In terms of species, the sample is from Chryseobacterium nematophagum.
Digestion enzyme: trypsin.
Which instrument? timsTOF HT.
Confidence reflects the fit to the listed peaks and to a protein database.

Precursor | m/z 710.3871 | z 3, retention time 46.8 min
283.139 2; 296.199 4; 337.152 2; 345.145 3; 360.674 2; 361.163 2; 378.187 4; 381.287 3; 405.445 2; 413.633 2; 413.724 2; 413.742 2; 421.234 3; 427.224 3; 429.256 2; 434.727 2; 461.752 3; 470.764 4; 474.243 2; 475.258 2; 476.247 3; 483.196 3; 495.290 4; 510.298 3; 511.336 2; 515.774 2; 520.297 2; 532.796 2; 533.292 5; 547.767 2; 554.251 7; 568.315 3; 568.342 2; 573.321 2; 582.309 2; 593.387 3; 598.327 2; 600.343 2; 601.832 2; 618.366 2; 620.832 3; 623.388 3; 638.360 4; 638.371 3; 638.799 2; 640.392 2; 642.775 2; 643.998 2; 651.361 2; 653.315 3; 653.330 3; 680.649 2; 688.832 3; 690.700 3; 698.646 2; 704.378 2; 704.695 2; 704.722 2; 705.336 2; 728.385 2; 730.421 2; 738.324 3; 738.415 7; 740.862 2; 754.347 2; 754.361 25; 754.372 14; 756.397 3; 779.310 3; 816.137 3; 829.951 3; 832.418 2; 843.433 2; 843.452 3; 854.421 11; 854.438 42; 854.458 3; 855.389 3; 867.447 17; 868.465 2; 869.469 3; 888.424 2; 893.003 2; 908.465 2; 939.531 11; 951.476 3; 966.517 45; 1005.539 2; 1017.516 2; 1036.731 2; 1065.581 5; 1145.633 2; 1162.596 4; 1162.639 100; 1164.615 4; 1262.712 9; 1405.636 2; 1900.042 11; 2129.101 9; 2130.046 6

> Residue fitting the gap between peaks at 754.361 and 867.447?
Observed difference: 113.086. Matching residue: leucine or isoleucine (L/I). Residue mass: 113.084.

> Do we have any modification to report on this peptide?
Nope.

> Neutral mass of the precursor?
2128.139 Da, which is the difference m/z − 1.00728 multiplied by 3.

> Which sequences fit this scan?
TQDKPGQVLPVVITVYEDK
Confidence: firm

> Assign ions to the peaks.
int(PGQ) (283.139); int(PVV) (296.199); b3 (345.145); b7++ (378.187); b9-H2O++ (475.258); int(PGQVL) (495.290); b10++ (532.796); y9++ (533.292); y4 (554.251); b11-H2O++ (573.321); y11++ (638.360); y5 (653.315); precursor-H2O+++ (704.378); precursor-NH3+++ (704.722); b14-NH3++ (730.421); y6 (754.361); b8 (854.438); y7 (867.447); y16++ (893.003); y8 (966.517); y18-H2O++ (1005.539); y9 (1065.581); b11-H2O (1145.633); y10 (1162.639); b12 (1262.712); y17 (1900.042)

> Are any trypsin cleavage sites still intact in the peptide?
No missed sites.

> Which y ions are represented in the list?
y4, y5, y6, y7, y8, y9, y10, y11, y16 and y17.